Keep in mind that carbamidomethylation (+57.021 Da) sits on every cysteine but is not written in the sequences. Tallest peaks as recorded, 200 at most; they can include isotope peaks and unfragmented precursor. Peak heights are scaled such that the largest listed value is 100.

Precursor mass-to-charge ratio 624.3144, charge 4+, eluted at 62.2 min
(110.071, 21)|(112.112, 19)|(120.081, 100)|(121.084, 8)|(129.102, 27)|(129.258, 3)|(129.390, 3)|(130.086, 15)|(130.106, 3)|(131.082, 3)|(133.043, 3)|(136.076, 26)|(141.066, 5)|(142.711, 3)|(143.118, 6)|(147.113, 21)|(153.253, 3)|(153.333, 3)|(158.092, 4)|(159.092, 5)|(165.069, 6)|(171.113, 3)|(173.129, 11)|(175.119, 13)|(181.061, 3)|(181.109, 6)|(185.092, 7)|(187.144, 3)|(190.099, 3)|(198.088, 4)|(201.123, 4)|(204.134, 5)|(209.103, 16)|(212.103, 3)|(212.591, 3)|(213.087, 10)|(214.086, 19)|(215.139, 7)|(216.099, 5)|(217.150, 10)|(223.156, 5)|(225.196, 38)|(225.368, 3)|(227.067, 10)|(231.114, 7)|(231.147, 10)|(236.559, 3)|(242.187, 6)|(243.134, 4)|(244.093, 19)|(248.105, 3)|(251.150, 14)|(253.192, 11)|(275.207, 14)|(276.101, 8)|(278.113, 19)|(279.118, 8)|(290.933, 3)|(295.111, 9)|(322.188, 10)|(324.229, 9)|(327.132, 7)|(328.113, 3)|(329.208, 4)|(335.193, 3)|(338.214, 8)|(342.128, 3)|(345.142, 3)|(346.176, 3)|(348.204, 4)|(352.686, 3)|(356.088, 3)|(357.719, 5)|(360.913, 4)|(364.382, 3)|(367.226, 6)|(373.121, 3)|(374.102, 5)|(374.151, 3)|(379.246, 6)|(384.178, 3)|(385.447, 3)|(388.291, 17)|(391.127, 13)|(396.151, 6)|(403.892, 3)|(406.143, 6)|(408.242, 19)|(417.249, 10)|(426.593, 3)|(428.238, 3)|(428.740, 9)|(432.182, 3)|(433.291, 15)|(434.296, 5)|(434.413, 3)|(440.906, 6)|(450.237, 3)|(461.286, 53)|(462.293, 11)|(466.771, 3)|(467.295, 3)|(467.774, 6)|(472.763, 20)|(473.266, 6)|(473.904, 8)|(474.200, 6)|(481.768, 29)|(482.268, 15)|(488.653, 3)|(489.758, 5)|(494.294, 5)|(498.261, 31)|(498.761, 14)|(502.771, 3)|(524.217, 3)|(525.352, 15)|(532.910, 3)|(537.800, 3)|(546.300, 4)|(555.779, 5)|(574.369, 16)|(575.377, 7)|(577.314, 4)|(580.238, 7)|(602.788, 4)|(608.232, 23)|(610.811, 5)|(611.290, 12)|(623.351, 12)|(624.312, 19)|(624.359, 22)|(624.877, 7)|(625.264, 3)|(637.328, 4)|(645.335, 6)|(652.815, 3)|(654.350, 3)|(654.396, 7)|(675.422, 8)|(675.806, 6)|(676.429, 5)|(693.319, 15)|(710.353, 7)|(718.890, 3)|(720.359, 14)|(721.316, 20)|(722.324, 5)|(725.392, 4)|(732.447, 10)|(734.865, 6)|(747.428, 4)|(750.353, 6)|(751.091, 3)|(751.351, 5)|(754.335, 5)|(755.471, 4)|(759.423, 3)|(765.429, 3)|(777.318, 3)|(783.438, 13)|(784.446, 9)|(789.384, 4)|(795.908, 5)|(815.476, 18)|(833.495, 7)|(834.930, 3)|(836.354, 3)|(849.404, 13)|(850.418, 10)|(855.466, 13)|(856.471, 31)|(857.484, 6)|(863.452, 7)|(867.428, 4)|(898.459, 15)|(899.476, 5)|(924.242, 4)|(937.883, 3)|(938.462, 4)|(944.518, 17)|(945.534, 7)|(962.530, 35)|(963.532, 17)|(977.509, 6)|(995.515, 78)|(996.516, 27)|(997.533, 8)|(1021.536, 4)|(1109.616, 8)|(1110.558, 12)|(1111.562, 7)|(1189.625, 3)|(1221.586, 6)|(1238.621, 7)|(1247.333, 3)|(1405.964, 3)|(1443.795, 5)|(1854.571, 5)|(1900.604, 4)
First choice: [Acetyl]-ILAHLTGTEFMQDPDEEHLKK
Confidence: 99%
Theoretical neutral mass: 2493.2210 Da; Precursor mass error: +3.0 ppm; Protein: PDZ and LIM domain protein 7 (PDLIM7, Q9NR12); Protein's organism: Homo sapiens; Neutral mass: 2493.228 Da; Order not fixed by the main ion series: I1-E9, F10-M11
Labelled peaks:
  147.113 y1 +K
  275.207 y2 +K
  388.291 y3 +L
  525.352 y4 +H
  654.396 y5 +E
  783.438 y6 +E
  898.459 y7 +D
  995.515 y8 +P
  498.261 y8++
  1110.558 y9 +D
  555.779 y9++
  1238.621 y10 +Q
  489.758 b9++
  750.353 b13++
  129.102 y1-H2O
  130.086 y1-NH3
  765.429 y6-H2O
  977.509 y8-H2O
  1221.586 y10-NH3
  610.811 y10-H2O++
  611.290 y10-NH3++
  624.312 parent++++
  322.188 int(LAH)
  328.113 int(DPD)
  342.128 int(PDE)
  379.246 int(HLK)
  396.151 int(EEH)
  608.232 int(PDEEH)
  721.316 int(PDEEHL)
  110.071 imm. H
  120.081 imm. F
  121.084 imm. F 13C
  498.761 y8++ 13C
  722.324 int(PDEEHL) 13C
  784.446 y6 13C
  996.516 y8 13C
  1111.562 y9 13C

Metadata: This sample is of Homo sapiens origin. Recorded for this sample: clinical group: histologically normal; time: adult; material: rectum; extract: SDS-PAGE gel protein fractionation; method: gel fractionation, LTQ Orbitrap Elite; fraction: 17. The peptides result from digestion with trypsin. MS2 fragmentation method: HCD.